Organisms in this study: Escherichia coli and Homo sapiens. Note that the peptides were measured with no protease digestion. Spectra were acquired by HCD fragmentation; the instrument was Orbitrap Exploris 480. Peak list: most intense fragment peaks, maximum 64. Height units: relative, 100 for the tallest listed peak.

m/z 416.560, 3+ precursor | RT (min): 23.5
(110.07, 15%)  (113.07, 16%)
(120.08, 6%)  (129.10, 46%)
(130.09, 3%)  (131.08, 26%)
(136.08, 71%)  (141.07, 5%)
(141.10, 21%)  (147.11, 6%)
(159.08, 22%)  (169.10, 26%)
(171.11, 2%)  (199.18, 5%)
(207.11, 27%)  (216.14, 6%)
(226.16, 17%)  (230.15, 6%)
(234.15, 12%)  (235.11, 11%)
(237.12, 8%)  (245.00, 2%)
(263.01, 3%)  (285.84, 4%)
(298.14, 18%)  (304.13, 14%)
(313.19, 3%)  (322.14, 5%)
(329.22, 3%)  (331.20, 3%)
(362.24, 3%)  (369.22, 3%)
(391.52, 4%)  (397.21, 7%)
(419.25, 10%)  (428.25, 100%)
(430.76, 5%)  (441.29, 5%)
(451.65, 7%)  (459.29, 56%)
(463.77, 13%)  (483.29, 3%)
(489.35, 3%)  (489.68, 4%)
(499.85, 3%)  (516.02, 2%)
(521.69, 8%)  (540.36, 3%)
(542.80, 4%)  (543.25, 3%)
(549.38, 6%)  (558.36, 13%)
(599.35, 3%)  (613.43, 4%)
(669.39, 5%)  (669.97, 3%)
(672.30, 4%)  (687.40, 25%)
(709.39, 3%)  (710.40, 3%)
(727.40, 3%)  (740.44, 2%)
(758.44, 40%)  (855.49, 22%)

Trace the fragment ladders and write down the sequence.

The precursor is at m/z 416.560, its charge is 3+, and its neutral mass is 1246.658 Da.

y ladder, starting at 19.018 for water plus a proton, read from the C-terminus:
y1 147.11: +128.09 = K
y2 234.15: +87.04 = S
y3 362.24: +128.09 = K
y4 459.29: +97.05 = P
y5 558.36: +99.07 = V
y6 687.40: +129.04 = E
y7 758.44: +71.04 = A
y8 855.49: +97.05 = P
From the final y ion to the whole peptide (MH+): 392.18 = an unassigned stretch

Beginning at a proton (1.007), read the b ions from the N-terminus:
b2 159.08: +158.07 = a gap that may be A + S, or G + T (this step gives no order)
b3 322.14: +163.06 = Y

The complement of y 855.49 lies 71.04 from b 322.14: A

So far the sequence reads [gap 158.07]YAPAEVPKSK, with masses in place of the unread parts.

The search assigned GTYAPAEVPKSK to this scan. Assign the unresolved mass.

158.07: GT, 158.069 by calculation
The peptide's calculated mass is 1246.656 Da.

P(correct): 0.99
Fragment matches:
129.10 → y1-H2O
130.09 → y1-NH3
131.08 → a2
136.08 → immonium Y
141.07 → b2-H2O
141.10 → int AP-CO
147.11 → y1
159.08 → b2
169.10 → int AP
207.11 → int YA-CO
216.14 → y2-H2O
226.16 → int PK
230.15 → y4²⁺
234.15 → y2
235.11 → int YA
298.14 → int PAE
304.13 → b3-H2O
313.19 → int PKS
322.14 → b3
362.24 → y3
397.21 → int PAEV
419.25 → y8-H2O²⁺
428.25 → y8²⁺
441.29 → y4-H2O
459.29 → y4
463.77 → y9²⁺
540.36 → y5-H2O
558.36 → y5
669.39 → y6-H2O
672.30 → b7-H2O
687.40 → y6
740.44 → y7-H2O
758.44 → y7
855.49 → y8